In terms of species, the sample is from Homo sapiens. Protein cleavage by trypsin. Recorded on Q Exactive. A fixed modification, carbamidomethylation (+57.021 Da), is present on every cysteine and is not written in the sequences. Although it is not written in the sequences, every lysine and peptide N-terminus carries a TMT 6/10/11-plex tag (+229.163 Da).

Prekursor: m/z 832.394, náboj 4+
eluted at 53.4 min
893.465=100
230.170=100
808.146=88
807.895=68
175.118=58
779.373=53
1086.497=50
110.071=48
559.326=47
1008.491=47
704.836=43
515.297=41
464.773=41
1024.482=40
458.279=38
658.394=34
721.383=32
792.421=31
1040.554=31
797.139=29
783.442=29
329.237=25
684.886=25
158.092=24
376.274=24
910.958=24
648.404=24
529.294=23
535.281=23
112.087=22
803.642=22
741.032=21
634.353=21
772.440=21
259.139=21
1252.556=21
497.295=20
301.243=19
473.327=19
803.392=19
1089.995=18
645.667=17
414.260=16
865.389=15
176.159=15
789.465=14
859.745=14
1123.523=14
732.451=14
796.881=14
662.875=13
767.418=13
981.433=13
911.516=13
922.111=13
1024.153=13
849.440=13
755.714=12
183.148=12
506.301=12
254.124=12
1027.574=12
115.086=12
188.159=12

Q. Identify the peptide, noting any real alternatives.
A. VETVNREPLTMHS[Phospho]DREDDTASVSTATR (95%)

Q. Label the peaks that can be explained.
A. 110.071 is immonium H; 112.087 is immonium R-NH3; 158.092 is y_1-NH3; 175.118 is y_1; 230.170 is intact tag; 259.139 is y_2-NH3; 301.243 is a_1; 329.237 is b_1; 458.279 is b_2; 464.773 is b_6++; 529.294 is b_7++; 535.281 is y_5; 559.326 is b_3; 634.353 is y_6; 658.394 is b_4; 684.886 is b_10++; 704.836 is y_13++; 721.383 is y_7; 772.440 is b_5; 792.421 is y_8; 807.895 is precursor-H3PO4++++; 808.146 is precursor-H3PO4++++ 13C; 865.389 is y_16-H3PO4++; 893.465 is y_9; 910.958 is b_14-H3PO4++; 911.516 is b_6-NH3; 981.433 is y_18-H3PO4++; 1008.491 is y_10; 1040.554 is b_7-NH3; 1086.497 is y_20-H3PO4++; 1123.523 is y_11; 1252.556 is y_12